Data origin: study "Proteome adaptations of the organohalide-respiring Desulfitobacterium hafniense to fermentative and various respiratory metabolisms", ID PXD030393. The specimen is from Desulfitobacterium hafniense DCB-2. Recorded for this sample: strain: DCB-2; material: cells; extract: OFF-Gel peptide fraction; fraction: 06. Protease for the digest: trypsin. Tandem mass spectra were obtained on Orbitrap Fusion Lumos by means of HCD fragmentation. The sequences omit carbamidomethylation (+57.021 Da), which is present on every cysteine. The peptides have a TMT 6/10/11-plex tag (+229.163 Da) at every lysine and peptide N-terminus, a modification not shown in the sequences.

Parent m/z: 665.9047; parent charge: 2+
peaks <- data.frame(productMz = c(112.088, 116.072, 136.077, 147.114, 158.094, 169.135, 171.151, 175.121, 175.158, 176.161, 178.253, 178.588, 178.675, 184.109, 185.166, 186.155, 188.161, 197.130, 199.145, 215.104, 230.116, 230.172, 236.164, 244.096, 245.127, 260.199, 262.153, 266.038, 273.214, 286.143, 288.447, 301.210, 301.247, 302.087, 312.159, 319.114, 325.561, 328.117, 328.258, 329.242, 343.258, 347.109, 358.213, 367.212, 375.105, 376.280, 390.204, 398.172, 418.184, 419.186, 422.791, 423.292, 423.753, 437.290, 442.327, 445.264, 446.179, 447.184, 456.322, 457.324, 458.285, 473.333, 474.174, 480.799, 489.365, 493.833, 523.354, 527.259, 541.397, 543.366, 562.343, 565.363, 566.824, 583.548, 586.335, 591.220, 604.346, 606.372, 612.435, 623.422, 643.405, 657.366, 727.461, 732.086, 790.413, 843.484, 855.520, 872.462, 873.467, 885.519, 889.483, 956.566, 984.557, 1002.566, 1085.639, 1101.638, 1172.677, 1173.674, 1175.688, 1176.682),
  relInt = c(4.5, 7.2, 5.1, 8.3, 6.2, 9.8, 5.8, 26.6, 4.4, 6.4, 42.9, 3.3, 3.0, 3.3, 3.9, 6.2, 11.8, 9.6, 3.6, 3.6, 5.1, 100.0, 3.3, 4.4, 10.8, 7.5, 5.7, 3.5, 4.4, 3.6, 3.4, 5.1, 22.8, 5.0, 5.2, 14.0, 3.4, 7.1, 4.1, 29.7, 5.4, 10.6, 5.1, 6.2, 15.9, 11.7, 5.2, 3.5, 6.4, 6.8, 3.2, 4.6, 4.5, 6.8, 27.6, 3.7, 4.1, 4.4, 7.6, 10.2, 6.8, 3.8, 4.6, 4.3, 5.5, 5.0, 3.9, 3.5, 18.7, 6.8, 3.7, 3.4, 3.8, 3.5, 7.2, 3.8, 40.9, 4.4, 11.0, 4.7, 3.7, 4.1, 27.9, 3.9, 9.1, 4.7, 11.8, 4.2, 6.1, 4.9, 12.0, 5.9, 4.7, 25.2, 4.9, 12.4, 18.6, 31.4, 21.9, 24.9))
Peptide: VLVADQTLSR
Confidence: 0.99
PTMs: only the fixed ones | Molecular formula: C55[13C]4H104N15[15N]O18 | Monoisotopic mass: 1329.7819 Da | Precursor error: +9.7 ppm | Intensity explained: 43% | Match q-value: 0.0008 | Protein match: Metal dependent phosphohydrolase (Dhaf_1030, B8FZL6) | Species: Desulfitobacterium hafniense | Order taken from the database: none
Peak annotations:
- imm R-NH3, 112.088
- y1-NH3, 158.094
- y1, 175.121
- tag ion, 230.172
- y2-NH3, 245.127
- y2, 262.153
- int. VAD, 286.143
- a1, 301.247
- b1, 329.242
- y3-NH3, 358.213
- b2, 442.327
- b3, 541.397
- y5-H2O, 586.335
- y5, 604.346
- b4, 612.435
- b5, 727.461
- y7, 790.413
- b6, 855.520
- y8-NH3, 872.462
- y8, 889.483
- b7, 956.566
- y9-H2O, 984.557
- y9, 1002.566